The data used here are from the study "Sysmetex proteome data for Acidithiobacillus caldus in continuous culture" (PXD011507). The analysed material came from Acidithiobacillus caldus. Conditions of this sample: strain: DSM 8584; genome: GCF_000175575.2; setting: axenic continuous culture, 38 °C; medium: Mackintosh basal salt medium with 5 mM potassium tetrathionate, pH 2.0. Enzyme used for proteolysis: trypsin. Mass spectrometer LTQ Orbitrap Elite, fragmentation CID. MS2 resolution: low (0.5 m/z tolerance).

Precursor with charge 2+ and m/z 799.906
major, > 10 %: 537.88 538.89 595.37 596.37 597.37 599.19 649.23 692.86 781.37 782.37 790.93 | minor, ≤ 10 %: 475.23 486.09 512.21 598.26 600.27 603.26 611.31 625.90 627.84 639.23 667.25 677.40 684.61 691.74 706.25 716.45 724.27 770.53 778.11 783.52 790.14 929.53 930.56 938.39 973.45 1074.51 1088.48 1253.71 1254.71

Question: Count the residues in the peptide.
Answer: Its length is 13 residues.

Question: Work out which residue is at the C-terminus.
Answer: Arginine, written R.

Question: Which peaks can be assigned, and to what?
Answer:
| m/z | ion |
|---|---|
| 475.23 | y(3) +NWR |
| 603.26 | y(4) +Q |
| 716.45 | y(5) +L |
| 973.45 | y(7) +QE |
| 1088.48 | y(8) +D |
| 692.86 | y(11)++ +PAQ |
| 790.93 | parent-H2O++ |

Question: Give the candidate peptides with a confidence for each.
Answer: LTPAQDQELQNWR
Conf.: 99%
Close rivals: none found